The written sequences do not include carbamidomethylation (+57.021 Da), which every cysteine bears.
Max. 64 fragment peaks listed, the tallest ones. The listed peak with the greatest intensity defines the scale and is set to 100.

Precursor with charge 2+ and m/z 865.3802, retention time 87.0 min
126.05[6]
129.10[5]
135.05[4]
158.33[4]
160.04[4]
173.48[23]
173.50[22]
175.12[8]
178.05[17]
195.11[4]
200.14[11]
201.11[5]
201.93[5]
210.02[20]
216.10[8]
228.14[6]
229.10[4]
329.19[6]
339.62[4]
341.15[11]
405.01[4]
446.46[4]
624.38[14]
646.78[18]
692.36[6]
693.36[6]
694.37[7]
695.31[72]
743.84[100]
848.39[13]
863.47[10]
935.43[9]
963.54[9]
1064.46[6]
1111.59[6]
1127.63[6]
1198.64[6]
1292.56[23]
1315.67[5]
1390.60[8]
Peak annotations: y1 175.12, y7 848.39, y8 935.43, y9 1064.46, y11 1292.56, y11++ 646.78, y12++ 695.31, y13++ 743.84, b3 341.15, a2 216.10, internal-PP 195.11, internal-PM-CO 201.11, internal-PM 229.10
Shortlist:
#1 NEPPPMESPFQGEDR (confidence 99%)
Modified residues: none; Theoretical neutral mass: 1728.7413 Da; Intensity explained: 55%; From protein: Transient receptor potential cation channel subfamily V member 2 (Trpv2, Q9WTR1); Observed mass: 1728.746 Da; Stretches of unproven order: N1-E2, P5-M6, P9-D14

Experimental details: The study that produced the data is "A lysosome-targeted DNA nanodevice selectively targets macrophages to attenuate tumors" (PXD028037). The sample comes from Mus musculus. Peptides were generated by digestion with trypsin. The instrument was Orbitrap Fusion Lumos, and the fragmentation method was HCD.